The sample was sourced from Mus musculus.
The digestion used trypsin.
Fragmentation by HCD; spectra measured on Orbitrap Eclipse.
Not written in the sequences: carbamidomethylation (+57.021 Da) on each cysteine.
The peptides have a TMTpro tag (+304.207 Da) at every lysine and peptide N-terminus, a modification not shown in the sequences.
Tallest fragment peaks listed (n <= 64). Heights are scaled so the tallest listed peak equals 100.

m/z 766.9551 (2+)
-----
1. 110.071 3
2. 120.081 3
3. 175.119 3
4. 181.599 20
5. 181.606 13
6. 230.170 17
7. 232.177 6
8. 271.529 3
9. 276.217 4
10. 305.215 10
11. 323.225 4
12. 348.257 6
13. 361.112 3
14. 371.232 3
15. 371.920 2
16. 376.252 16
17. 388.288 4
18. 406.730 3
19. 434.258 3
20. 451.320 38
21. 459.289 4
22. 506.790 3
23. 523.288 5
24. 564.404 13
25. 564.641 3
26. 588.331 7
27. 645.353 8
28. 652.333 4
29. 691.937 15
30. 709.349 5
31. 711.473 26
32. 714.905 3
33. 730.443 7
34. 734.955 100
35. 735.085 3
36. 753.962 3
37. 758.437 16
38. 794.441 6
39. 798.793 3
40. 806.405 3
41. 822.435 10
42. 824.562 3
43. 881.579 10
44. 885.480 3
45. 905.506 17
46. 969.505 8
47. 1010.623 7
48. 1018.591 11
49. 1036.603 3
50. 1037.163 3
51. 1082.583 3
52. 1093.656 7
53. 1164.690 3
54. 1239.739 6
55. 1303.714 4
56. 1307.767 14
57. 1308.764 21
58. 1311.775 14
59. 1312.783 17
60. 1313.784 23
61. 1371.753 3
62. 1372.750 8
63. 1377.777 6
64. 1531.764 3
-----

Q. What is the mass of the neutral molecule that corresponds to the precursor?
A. Computed: 1531.896 Da. Method: (m/z − 1.00728) × 2.

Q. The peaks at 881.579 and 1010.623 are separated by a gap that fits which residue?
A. Between the peaks lies a gap of 129.044, matching glutamate (E), for which the residue mass is 129.043.

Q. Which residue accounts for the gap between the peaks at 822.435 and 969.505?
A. The gap amounts to 147.070; the matching residue is phenylalanine (F) at residue mass 147.068.

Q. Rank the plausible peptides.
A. AM[+15.9949]EGIFIK [99%]

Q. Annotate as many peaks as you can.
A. 734.955 p-CH4SO++; 451.320 y1+; 711.473 y3+; 905.506 b6-CH4SO+; 758.437 p-NH3++; 376.252 b1+; 564.404 y2+; 1018.591 b7-CH4SO+; 881.579 y5+; 822.435 b5+; 305.215 intact tag; 645.353 b4-CH4SO+; 969.505 b6+; 1010.623 y6+; 1093.656 y7-CH4SO+; 588.331 b3-CH4SO+; 348.257 a1+; 794.441 a5+; 709.349 b4+; 523.288 b2+; 459.289 b2-CH4SO+; 652.333 b3+; 824.562 y4+; 120.081 imm. F; 1082.583 b7+

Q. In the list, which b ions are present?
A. b1, b2, b3, b4, b5, b6 and b7.

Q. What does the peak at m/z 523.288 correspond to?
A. The ion at m/z 523.288 is b2+, corresponding to the first 2 residues (AM), charge 1+.

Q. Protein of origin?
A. Stromal cell-derived factor 2-like protein 1 (Sdf2l1, Q9ESP1), residues 202 to 209.

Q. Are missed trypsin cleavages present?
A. No site was missed.